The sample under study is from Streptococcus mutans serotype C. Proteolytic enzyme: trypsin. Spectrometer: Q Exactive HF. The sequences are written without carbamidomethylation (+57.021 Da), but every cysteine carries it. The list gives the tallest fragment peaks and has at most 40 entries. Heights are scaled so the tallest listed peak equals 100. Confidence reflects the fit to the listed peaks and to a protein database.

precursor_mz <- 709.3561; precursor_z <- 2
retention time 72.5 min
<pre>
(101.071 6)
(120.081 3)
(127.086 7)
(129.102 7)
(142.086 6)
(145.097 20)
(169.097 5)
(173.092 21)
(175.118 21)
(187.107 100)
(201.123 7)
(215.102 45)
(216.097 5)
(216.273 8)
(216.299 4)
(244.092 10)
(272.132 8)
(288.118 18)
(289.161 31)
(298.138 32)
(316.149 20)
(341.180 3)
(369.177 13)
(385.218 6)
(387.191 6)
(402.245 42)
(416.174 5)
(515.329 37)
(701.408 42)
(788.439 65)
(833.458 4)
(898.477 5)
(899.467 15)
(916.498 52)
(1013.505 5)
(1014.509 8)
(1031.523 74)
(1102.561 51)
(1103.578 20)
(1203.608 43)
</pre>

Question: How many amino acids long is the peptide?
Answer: 12 amino acid residues.

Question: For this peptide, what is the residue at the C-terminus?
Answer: Arginine, symbol R.

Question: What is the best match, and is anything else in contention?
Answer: DVTADQSWIINR
Chance of being right: 99%
Close rivals: -

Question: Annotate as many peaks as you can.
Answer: 187.107 a2; 1031.523 y8; 788.439 y6; 916.498 y7; 1102.561 y9; 215.102 b2; 1203.608 y10; 402.245 y3; 701.408 y5; 515.329 y4; 298.138 b3-18; 289.161 y2; 173.092 int TA; 175.118 y1; 145.097 int TA-28; 316.149 b3; 288.118 int TAD; 899.467 y7-17; 369.177 b4-18; 244.092 int DQ; 272.132 y2-17; 201.123 int VT; 385.218 y3-17; 101.071 imm Q; 1013.505 y8-18; 416.174 int TADQ; 216.097 int QS

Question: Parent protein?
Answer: Aspartokinase (akh, Q8DSM8), residues 64 to 75.

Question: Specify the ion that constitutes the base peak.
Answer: It is a2 at m/z 187.107: the first 2 residues (DV), charge 1+, minus CO.